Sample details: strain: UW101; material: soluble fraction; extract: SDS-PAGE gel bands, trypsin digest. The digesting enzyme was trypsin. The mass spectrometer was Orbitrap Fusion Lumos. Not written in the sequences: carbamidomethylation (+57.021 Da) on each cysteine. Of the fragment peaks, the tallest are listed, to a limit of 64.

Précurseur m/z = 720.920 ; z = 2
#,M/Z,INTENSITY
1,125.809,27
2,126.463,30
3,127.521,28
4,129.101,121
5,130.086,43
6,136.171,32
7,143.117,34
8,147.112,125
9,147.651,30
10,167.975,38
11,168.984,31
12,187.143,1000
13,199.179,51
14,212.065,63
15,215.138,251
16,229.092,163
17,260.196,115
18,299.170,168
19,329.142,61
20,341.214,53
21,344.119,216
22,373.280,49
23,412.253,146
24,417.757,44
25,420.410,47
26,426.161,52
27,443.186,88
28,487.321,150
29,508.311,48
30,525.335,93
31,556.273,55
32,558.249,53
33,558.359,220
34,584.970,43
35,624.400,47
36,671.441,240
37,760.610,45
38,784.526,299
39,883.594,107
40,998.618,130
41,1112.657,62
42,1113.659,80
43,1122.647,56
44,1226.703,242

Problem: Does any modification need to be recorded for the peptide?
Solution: No, there is none to report.

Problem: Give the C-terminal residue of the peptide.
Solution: That is lysine (K).

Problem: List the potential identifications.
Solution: TINNDVLLANIIK
P(correct): 99%

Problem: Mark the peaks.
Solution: 129.101 is y1-H2O+, 130.086 is y1-NH3+, 147.112 is y1+, 187.143 is a2+, 215.138 is b2+, 229.092 is internal NN, 260.196 is y2+, 299.170 is internal LAN, 329.142 is internal NDV, 341.214 is internal NII, 344.119 is internal NND, 373.280 is y3+, 412.253 is internal LLAN, 443.186 is internal NNDV, 487.321 is y4+, 558.249 is b5+, 558.359 is y5+, 671.441 is y6+, 784.526 is y7+, 883.594 is y8+, 998.618 is y9+, 1112.657 is y10+, 1113.659 is y10+ M+1, 1226.703 is y11+

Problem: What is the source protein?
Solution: Ribosomal silencing factor RsfS (rsfS, A5FGN5), residues 5 to 17.

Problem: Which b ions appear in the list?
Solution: b2 and b5.

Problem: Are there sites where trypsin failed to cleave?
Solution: No missed sites.